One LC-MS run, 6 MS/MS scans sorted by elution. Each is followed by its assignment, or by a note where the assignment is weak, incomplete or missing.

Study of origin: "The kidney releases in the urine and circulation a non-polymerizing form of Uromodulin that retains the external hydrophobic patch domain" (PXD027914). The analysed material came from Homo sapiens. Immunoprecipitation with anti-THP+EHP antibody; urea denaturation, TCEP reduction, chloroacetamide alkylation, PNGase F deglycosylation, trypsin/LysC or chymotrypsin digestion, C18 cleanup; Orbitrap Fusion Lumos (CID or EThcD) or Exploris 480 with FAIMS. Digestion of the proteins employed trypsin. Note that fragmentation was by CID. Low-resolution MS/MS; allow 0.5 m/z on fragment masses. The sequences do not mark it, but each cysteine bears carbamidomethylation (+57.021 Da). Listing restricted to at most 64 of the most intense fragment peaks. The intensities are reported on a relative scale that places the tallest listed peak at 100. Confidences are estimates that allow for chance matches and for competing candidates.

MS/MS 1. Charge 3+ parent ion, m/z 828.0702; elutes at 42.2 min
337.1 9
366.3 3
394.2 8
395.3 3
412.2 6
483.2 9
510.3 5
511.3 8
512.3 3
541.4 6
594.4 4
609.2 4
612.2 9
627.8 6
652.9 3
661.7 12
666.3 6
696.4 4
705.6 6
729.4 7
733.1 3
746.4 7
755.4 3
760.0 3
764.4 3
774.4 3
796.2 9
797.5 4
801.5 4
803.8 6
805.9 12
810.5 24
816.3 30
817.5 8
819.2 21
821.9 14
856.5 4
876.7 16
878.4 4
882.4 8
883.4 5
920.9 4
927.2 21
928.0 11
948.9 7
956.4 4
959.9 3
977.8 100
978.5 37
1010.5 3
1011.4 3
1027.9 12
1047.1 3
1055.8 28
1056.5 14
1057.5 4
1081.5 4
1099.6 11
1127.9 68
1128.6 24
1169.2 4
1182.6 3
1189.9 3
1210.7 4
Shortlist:
  QVGSGVTTDQVQ[Deamidated]AEAKESGPTTYK (45%)
  QVGSGVTTDQ[Deamidated]VQAEAKESGPTTYK (45%)
Assignments for the leading candidate: {"y5": 609.2, "y6": 666.3, "y8": 882.4, "y9": 1010.5, "y10": 1081.5, "y11": 1210.7, "y14 2+": 755.4, "y15 2+": 819.2, "y16 2+": 876.7, "y17 2+": 927.2, "y18 2+": 977.8, "y20 2+": 1055.8, "y21 2+": 1099.6, "y22 2+": 1127.9, "y3-NH3": 394.2, "y15-H2O 2+": 810.5, "b5-NH3": 412.2, "b6-H2O": 510.3, "b6-NH3": 511.3, "b7-NH3": 612.2, "b10-NH3": 956.4, "y8 13C": 883.4}

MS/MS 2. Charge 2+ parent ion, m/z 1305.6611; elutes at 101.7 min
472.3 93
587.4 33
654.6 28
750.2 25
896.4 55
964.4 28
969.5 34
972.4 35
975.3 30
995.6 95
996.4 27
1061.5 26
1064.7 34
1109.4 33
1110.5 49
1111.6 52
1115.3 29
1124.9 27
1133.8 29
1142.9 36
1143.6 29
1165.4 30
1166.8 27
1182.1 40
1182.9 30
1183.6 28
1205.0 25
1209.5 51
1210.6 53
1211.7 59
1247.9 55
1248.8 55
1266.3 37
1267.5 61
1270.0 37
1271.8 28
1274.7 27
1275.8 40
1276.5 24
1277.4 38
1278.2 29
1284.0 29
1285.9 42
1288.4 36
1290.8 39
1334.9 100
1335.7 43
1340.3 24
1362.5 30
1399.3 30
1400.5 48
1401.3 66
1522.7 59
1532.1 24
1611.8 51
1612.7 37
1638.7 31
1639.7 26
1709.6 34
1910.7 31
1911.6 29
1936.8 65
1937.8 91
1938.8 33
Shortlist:
  LVLGAFVGGSAGNSLTGHNNN[Deamidated]FFSTK (30%)
  LVLGAFVGGSAGNSLTGHNN[Deamidated]NFFSTK (25%)
  LVLGAFVGGSAGNSLTGHN[Deamidated]NNFFSTK (25%)
Assignments for the leading candidate: {"y8": 972.4, "y9": 1109.4, "y10": 1166.8, "y11": 1267.5, "y15": 1638.7, "y16": 1709.6, "y19": 1910.7, "y23 2+": 1142.9, "b13": 1143.6, "b24 2+": 1182.1, "y12-H2O": 1362.5, "y15 13C": 1639.7, "y19 13C": 1911.6}

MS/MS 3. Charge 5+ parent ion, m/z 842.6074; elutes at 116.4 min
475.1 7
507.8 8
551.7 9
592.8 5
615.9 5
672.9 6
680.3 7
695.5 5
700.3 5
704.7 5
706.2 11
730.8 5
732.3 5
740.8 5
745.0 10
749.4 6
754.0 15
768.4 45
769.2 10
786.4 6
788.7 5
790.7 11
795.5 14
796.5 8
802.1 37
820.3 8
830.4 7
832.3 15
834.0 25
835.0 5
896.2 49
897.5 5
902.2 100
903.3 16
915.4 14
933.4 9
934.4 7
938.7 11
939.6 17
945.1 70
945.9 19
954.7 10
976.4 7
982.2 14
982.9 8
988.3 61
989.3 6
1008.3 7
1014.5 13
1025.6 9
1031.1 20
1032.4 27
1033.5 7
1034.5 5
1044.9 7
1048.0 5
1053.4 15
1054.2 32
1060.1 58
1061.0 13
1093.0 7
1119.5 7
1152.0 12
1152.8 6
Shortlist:
  YFAHSILTVSEEEWNTGETYTCVVAHEALPNRVTER (75%)
Assignments: {"y18 3+": 706.2, "y20 2+": 1152.0, "y20 3+": 768.4, "y21 3+": 802.1, "y23 3+": 902.2, "y24 3+": 945.1, "y26 3+": 1031.1, "y27 3+": 1060.1, "b7": 832.3, "b8": 933.4, "b9": 1032.4, "b10": 1119.5, "b13 2+": 754.0, "b16 2+": 954.7, "b9-H2O": 1014.5, "b8 13C": 934.4, "b9 13C": 1033.5}

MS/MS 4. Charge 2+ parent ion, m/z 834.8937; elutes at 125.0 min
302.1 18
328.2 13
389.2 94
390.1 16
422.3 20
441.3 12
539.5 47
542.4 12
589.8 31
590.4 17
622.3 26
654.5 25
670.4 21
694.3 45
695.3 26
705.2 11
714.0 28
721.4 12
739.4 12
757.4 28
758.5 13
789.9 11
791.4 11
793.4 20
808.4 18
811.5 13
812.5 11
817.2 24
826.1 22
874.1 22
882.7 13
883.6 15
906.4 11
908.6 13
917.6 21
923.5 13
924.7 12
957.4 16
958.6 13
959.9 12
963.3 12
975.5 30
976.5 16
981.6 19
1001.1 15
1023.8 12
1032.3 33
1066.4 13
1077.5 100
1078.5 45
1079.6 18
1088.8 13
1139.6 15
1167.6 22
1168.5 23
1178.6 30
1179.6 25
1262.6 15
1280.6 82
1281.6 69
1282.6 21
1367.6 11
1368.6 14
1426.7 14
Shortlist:
  ESATITCLVTGFSPAD (99%)
Assignments: {"y3": 302.1, "y7": 694.3, "y8": 793.4, "y9": 906.4, "y10": 1066.4, "y11": 1167.6, "y12": 1280.6, "b9": 975.5, "b13": 1367.6, "b9-H2O": 957.4, "y4 or b4": 389.2, "b12-H2O or y12-H2O": 1262.6, "parent-H2O 2+": 826.1, "y7 13C": 695.3, "b9 13C": 976.5, "y12 13C": 1281.6}

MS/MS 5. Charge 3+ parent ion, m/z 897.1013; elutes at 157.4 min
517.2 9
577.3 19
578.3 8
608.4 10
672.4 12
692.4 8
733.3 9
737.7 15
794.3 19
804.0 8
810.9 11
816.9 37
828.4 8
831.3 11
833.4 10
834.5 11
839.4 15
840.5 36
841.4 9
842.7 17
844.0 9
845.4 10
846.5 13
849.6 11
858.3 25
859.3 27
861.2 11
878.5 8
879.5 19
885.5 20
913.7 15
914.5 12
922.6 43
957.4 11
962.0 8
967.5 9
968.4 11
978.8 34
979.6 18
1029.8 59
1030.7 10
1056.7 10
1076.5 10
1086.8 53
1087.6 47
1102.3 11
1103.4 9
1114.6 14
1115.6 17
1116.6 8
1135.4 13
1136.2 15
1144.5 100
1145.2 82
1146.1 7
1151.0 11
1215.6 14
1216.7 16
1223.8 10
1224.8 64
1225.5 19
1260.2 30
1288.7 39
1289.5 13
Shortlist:
  LGACN[Deamidated]DTLQQ[Deamidated]LMEVFKFDTISEK (55%)
  LGACN[Deamidated]DTLQ[Deamidated]QLMEVFKFDTISEK (35%)
Assignments for the leading candidate: {"y5": 577.3, "y6": 692.4, "y7": 839.4, "y8": 967.5, "y9": 1114.6, "y12 2+": 737.7, "y13 2+": 794.3, "y15 2+": 922.6, "y16 2+": 978.8, "y17 2+": 1029.8, "y18 2+": 1086.8, "y19 2+": 1144.5, "y20 2+": 1224.8, "y20 3+": 816.9, "y21 2+": 1260.2, "y21 3+": 840.5, "y22 2+": 1288.7, "b5": 517.2, "b7": 733.3, "b8": 846.5, "b8-H2O": 828.4, "b9-NH3": 957.4, "y5 13C": 578.3}

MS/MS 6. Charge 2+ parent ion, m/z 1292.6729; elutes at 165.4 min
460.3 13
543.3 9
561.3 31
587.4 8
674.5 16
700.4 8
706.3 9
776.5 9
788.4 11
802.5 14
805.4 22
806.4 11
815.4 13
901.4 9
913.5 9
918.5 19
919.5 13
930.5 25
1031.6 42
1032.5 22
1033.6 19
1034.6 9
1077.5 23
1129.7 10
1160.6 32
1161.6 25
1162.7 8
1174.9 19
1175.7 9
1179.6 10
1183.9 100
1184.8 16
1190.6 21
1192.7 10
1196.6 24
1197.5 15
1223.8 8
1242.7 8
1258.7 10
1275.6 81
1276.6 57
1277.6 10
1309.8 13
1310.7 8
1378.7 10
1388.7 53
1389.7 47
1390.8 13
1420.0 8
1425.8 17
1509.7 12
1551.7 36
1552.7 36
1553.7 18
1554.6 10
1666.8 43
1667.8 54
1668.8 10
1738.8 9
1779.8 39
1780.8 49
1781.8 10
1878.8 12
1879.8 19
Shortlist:
  FAPNIYVLDYLN[Deamidated]ETQQLTAELK (90%)
Assignments: {"y4": 460.3, "y5": 561.3, "y6": 674.5, "y7": 802.5, "y8": 930.5, "y9": 1031.6, "y10": 1160.6, "y11": 1275.6, "y12": 1388.7, "y13": 1551.7, "y13 2+": 776.5, "y14": 1666.8, "y15": 1779.8, "y16": 1878.8, "y20 2+": 1183.9, "b5": 543.3, "b6": 706.3, "b7": 805.4, "b8": 918.5, "b10": 1196.6, "b11": 1309.8, "y8-NH3": 913.5, "b7-NH3": 788.4, "b8-NH3": 901.4, "b10-NH3": 1179.6, "b7 13C": 806.4, "b8 13C": 919.5, "y9 13C": 1032.5, "y10 13C": 1161.6, "b10 13C": 1197.5, "y11 13C": 1276.6, "b11 13C": 1310.7, "y12 13C": 1389.7, "y13 13C": 1552.7, "y14 13C": 1667.8, "y15 13C": 1780.8}